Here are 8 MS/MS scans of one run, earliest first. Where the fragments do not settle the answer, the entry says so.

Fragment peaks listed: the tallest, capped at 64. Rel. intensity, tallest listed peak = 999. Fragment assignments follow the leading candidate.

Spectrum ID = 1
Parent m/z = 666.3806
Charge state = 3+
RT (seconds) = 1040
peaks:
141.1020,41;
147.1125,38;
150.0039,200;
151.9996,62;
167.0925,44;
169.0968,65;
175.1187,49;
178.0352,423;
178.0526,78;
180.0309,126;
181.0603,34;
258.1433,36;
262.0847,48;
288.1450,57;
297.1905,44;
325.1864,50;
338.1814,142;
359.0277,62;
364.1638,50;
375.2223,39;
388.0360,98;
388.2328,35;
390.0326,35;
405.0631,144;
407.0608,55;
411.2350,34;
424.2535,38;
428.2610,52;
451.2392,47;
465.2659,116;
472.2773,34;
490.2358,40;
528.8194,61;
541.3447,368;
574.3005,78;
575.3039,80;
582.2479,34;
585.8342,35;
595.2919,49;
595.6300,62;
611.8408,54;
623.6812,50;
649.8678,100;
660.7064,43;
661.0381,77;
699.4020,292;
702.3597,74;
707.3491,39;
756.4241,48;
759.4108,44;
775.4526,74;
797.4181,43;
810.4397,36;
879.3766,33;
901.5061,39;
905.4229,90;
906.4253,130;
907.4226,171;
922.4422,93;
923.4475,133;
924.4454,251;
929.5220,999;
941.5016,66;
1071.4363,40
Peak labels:
147.11 y1 +K
375.22 y3 +VE
699.40 y7
941.50 y9 +NQ
611.84 y12++ +PAL
451.24 b3 +K[+57.0215]HQ
775.45 b6 +KPV
388.23 b6++
472.28 b8++ +PA
528.82 b9++ +L
585.83 b10++ +N
649.87 b11++ +Q
258.14 y2-H2O
810.44 y8-NH3
660.71 precursor-NH3+++
661.04 precursor-NH3+++ isotope
Peptide: K[+57.0215]HQKPVPALNQPGGIVEK (confidence 0.20); KH[+57.0215]QKPVPALNQPGGIVEK (confidence 0.15)
Positional isomers that this scan does not fully resolve.

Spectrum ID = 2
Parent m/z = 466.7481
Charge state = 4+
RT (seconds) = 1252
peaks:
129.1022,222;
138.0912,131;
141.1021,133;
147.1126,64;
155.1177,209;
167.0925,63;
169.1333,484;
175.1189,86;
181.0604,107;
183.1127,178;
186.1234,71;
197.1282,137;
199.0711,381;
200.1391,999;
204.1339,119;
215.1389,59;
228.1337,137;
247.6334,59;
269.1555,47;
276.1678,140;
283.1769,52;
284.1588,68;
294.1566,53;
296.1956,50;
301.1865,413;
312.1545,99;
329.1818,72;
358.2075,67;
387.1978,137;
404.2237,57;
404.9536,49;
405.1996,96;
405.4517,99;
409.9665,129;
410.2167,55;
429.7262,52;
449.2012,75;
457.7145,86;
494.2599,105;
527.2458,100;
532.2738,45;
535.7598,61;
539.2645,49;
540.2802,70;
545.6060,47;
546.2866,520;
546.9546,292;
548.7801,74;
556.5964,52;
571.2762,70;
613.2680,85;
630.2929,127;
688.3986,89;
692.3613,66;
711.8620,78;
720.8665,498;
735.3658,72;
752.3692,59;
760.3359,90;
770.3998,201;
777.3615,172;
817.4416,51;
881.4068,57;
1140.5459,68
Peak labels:
147.11 y1 +K
204.13 y2 +G
301.19 y3 +P
548.78 y9++
692.36 y12++ +STV
720.87 y13++ +G
770.40 y14++ +V
546.29 y15+++ +P
409.97 y15++++
228.13 b2 +NI
129.10 y1-H2O
186.12 y2-H2O
283.18 y3-H2O
284.16 y3-NH3
711.86 y13-H2O++
200.14 a2
410.22 y15++++ isotope
Peptide: NIPVGSTVH[+57.0215]NVEMKPGK (confidence 0.25); NIPVGSTVHNVEM[+57.0215]KPGK (confidence 0.20); NIPVGSTVHNVEMK[+57.0215]PGK (confidence 0.15); NIPVGSTVHNVE[+57.0215]MKPGK (confidence 0.10)
Positional isomers that this scan does not fully resolve.

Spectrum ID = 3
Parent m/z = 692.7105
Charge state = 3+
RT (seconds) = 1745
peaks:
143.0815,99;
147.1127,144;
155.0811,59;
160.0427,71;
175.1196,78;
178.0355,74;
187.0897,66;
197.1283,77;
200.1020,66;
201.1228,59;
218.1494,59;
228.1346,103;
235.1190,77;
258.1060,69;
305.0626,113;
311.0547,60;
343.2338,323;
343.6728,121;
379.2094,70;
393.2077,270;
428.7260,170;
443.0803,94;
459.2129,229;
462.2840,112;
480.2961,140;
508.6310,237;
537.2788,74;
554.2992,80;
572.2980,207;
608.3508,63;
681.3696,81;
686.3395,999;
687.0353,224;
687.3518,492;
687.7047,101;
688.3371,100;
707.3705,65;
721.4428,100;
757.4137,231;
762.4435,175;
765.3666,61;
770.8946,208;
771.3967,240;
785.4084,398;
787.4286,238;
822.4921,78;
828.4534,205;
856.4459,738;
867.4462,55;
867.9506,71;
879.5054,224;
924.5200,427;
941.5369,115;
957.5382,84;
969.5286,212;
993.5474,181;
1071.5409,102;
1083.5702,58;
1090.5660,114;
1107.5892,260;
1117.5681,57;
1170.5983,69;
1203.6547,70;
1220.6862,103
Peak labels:
147.11 y1 +K
343.23 y3 +PV
480.30 y4 +H
608.35 y5 +Q
879.51 y8 +GTL
993.55 y9 +N
1107.59 y10 +N
554.30 y10++
459.21 b3 +[+57.0215]-RNM
572.30 b4 +I
686.34 b5 +N
343.67 b5++
785.41 b6 +V
393.21 b6++
856.45 b7 +A
428.73 b7++
969.53 b8 +L
1083.57 b9 +N
867.45 b15++
462.28 y4-H2O
1090.57 y10-NH3
1203.65 y11-NH3
757.41 a6
828.45 a7
941.54 a8
687.04 precursor-NH3+++
197.13 internal-PV
228.13 internal-IN
235.12 internal-HP
379.21 internal-LQH
867.95 b15++ isotope
Peptide: [+57.0215]-RNMINVALNNGTLQHPVK (confidence 0.55); RNM[+57.0215]INVALNNGTLQHPVK (confidence 0.15)
Positional isomers that this scan does not fully resolve.

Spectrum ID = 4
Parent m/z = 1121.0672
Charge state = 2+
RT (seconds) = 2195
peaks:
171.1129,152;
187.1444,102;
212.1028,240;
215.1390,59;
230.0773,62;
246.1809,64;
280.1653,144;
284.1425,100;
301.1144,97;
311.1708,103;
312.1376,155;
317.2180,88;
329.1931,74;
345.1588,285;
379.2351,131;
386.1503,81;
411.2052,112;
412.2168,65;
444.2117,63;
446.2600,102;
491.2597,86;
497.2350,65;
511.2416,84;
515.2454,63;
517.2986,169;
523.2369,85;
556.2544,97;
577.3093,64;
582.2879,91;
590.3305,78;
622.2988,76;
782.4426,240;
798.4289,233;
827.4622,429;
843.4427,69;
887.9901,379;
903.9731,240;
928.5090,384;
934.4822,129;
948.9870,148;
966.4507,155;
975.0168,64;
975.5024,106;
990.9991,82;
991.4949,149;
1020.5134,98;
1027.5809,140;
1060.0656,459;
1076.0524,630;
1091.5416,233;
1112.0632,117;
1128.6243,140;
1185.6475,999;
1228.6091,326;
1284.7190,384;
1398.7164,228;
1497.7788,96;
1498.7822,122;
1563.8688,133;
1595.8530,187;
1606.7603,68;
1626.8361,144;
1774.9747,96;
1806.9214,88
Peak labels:
329.19 y3 +GPR
577.31 y5 +TF
1020.51 y9
1091.54 y10 +A
1228.61 y11 +H
1498.78 y13 +VK[+43.0058]
215.14 b2 +TL
444.21 b4 +ND
515.25 b5 +A
311.17 b3-H2O
497.24 b5-H2O
187.14 a2
1112.06 precursor-H2O++
Peptide: TLNDAVEVK[+43.0058]HADNTLTFGPR (confidence 0.35)

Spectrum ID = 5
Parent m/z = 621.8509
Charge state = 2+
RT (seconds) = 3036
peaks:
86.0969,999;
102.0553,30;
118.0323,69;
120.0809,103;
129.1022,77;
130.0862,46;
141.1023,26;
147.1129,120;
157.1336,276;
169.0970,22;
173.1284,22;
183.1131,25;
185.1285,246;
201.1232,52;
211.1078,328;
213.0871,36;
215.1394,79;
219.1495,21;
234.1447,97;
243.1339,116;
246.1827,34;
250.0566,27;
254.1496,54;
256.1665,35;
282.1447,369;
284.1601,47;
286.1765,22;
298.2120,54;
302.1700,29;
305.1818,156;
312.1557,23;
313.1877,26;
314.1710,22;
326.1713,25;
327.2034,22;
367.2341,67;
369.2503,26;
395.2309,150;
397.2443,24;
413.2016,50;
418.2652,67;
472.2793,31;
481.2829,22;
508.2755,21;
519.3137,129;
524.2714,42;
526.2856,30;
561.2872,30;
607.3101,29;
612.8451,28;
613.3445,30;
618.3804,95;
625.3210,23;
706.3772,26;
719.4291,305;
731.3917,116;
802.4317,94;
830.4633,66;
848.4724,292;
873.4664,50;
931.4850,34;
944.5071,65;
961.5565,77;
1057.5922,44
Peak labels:
147.11 y1 +K
234.14 y2 +S
305.18 y3 +A
418.27 y4 +I
519.31 y5 +T
618.38 y6 +V
719.43 y7 +T
848.47 y8 +E
961.56 y9 +L
481.28 y9++
211.11 b2 +ID[-18.0106]
282.14 b3 +A
395.23 b4 +L
524.27 b5 +E
625.32 b6 +T
129.10 y1-H2O
130.09 y1-NH3
830.46 y8-H2O
472.28 y9-H2O++
607.31 b6-H2O
706.38 b7-H2O
183.11 a2
254.15 a3
367.23 a4
612.85 precursor-H2O++
157.13 internal-AL-CO
173.13 internal-TV-CO
185.13 internal-AL
201.12 internal-TV
215.14 internal-TI
243.13 internal-LE
284.16 internal-TVT-H2O
286.18 internal-TIA
302.17 internal-TVT
314.17 internal-ALE
86.10 L/I immonium
102.06 E immonium
613.34 precursor-H2O++ isotope
Peptide: ID[-18.0106]ALETVTIASK (confidence 0.90)
Precursor error: +0.4 ppm | Bond coverage: 10 of 11 | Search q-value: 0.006

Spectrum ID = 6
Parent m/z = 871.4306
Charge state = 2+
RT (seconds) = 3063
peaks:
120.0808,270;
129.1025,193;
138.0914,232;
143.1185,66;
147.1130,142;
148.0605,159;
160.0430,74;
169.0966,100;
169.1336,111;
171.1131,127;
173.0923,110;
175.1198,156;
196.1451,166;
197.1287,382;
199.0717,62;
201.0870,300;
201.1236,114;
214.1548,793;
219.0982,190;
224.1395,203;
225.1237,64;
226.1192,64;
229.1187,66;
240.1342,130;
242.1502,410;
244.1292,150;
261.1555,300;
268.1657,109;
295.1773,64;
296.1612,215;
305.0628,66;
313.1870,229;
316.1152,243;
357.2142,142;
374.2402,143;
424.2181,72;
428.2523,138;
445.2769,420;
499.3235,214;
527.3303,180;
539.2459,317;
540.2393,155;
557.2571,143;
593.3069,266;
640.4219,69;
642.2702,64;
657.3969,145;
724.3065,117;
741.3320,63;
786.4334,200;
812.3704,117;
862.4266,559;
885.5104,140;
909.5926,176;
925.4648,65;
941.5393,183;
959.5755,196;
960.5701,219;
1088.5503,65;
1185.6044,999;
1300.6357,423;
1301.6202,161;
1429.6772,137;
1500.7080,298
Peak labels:
147.11 y1 +K
261.16 y2 +N
374.24 y3 +L
445.28 y4 +A
1088.55 y9
1185.60 y10 +P
593.31 y10++
1300.64 y11 +D
1429.68 y12 +E
1500.71 y13 +A
242.15 b2 +QL
313.19 b3 +A
557.26 b5 +ED
129.10 y1-H2O
244.13 y2-NH3
357.21 y3-NH3
428.25 y4-NH3
224.14 b2-H2O
225.12 b2-NH3
295.18 b3-H2O
296.16 b3-NH3
424.22 b4-H2O
539.25 b5-H2O
214.15 a2
862.43 precursor-H2O++
143.12 internal-VA-CO
171.11 internal-VA
173.09 internal-AE-CO
201.09 internal-AE
316.12 internal-AED
642.27 internal-PFNN[-17.0265]W
741.33 internal-PFNN[-17.0265]WV
120.08 F immonium
Peptide: QLAEDPFNN[-17.0265]WVALNK (confidence 0.35); QLAEDPFN[-17.0265]NWVALNK (confidence 0.35)
Positional isomers that this scan does not fully resolve.

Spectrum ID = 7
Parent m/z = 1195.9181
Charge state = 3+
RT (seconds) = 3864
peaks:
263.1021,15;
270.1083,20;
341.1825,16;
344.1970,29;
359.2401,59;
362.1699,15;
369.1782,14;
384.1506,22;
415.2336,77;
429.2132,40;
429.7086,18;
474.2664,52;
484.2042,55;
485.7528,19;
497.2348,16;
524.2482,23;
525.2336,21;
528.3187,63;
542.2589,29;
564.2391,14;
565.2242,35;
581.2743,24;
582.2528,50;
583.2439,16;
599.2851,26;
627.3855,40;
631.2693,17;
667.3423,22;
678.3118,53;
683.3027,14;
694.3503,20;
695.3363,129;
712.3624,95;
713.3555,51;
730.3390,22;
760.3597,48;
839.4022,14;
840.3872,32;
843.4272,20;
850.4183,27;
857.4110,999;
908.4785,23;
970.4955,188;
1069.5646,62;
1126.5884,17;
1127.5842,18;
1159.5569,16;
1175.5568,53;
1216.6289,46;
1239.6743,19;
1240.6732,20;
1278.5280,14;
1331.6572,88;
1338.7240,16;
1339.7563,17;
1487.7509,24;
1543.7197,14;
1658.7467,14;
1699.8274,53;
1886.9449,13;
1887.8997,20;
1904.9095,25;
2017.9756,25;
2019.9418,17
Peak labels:
359.24 y3 +AIR
474.27 y4 +D
760.36 y7 +GND
857.41 y8 +P
429.21 y8++
970.50 y9 +I
485.75 y9++
1069.56 y10 +V
542.26 b5
599.29 b6 +G
712.36 b7 +I
908.48 b9 +PV
1126.59 b11 +FA
1239.67 b12 +I
839.40 y8-H2O
840.39 y8-NH3
524.25 b5-H2O
525.23 b5-NH3
581.27 b6-H2O
582.25 b6-NH3
694.35 b7-H2O
695.34 b7-NH3
270.11 internal-PDG
344.20 internal-PVF
369.18 internal-PDGV
384.15 internal-NPDG
415.23 internal-PVFA
484.20 internal-PDGVD
528.32 internal-PVFAI
627.39 internal-PVFAIV
1127.58 b11 isotope
1240.67 b12 isotope
Peptide: EANNLGIPVFAIVDTN[+0.9840]SNPDGVDYVIPGNDDAIR (confidence 0.45); EANNLGIPVFAIVDTNSN[+0.9840]PDGVDYVIPGNDDAIR (confidence 0.30); EANNLGIPVFAIVDTNSNPDGVDYVIPGNDDAIR picked at isotope +1 (confidence 0.05)

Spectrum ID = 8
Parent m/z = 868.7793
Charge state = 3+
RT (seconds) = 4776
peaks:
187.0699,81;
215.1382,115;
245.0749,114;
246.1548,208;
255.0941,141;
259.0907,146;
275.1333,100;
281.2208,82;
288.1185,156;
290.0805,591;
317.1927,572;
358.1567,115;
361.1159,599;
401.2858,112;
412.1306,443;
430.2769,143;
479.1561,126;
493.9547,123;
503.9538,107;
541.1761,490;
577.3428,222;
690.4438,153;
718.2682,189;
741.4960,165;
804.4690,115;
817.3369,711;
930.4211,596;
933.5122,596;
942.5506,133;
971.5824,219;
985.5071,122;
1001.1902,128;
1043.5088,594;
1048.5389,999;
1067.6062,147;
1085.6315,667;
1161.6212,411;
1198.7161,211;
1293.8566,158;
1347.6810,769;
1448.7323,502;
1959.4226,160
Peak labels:
246.15 y2 +AR
317.19 y3 +A
430.28 y4 +L
577.34 y5 +F
804.47 y7 +NL
933.51 y8 +E
1048.54 y9 +D
1161.62 y10 +L
1347.68 y12 +GE
1448.73 y13 +T
290.08 b2 +[+43.0058]-DM
361.12 b3 +A
718.27 b6 +LED
817.34 b7 +V
930.42 b8 +L
1043.51 b9 +I
187.07 internal-GE
215.14 internal-IT
245.07 internal-ED
288.12 internal-TGE
358.16 internal-LED
Peptide: [+43.0058]-DMALEDVLIITGELDENLFLAAR (confidence 0.70)

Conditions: Conditions of this sample: method: data-dependent acquisition. Proteolysis was carried out with trypsin. Fragment ions were generated by HCD.